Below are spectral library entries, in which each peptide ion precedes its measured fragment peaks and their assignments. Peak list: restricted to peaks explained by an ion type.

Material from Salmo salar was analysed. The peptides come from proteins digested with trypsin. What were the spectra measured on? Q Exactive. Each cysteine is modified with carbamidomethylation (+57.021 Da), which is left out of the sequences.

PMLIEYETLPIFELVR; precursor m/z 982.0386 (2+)
175.12[0.16] y1+
201.11[0.38] a2+
229.10[0.96] b2+
342.18[1.00] b3+
584.31[0.11] b5+
873.51[0.67] y7+
1087.64[0.19] y9+
1216.69[0.19] y10+
1379.74[0.50] y11+
1508.80[0.53] y12+
Confidence: 99%